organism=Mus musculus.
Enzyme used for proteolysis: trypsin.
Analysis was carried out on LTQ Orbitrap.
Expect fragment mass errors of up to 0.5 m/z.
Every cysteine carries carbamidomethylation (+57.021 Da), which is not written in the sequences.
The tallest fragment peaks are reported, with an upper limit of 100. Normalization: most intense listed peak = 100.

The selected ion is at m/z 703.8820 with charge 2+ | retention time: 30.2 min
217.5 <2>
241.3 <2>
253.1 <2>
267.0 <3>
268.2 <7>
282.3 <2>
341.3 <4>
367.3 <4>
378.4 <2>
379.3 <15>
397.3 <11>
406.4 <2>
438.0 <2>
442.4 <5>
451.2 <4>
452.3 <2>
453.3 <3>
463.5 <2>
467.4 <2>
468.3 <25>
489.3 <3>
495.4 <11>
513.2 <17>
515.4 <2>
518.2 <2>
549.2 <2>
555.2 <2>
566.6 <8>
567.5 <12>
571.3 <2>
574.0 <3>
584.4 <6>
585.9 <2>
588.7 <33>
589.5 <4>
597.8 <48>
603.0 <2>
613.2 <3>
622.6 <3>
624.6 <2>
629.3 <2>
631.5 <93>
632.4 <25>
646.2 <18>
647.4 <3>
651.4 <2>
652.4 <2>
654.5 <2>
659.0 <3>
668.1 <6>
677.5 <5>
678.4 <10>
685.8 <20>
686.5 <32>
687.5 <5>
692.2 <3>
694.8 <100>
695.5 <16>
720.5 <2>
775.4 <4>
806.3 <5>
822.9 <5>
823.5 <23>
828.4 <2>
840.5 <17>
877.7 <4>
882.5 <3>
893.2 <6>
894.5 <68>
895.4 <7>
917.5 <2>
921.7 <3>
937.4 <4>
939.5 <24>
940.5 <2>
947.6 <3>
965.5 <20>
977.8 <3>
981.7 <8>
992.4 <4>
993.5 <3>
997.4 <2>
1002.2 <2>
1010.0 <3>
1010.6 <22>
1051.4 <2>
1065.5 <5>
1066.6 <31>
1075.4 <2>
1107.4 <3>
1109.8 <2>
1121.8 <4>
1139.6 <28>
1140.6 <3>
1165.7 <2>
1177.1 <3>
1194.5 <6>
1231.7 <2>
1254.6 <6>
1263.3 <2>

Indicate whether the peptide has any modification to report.
Yes; a heavy SILAC label on K13.

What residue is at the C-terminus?
K, lysine.

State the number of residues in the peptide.
13 residues in total.

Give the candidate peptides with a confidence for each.
LVQTAAQQVAEDK[Label:13C(6)]
Conf.: near certain
Alternatives: none

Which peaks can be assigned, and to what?
268.2 -> y2; 397.3 -> y3; 468.3 -> y4; 567.5 -> y5; 823.5 -> y7; 894.5 -> y8; 965.5 -> y9; 1066.6 -> y10; 597.8 -> y11++; 341.3 -> b3; 513.2 -> b5; 584.4 -> b6; 840.5 -> b8; 939.5 -> b9; 1010.6 -> b10; 1139.6 -> b11; 1254.6 -> b12; 678.4 -> y6-NH3; 495.4 -> b5-H2O; 694.8 -> precursor-H2O++; 895.4 -> y8 isotope; 940.5 -> b9 isotope; 1140.6 -> b11 isotope

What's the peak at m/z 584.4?
It is b6 at m/z 584.4: the first 6 residues (LVQTAA), charge 1+.

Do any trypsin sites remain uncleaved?
None.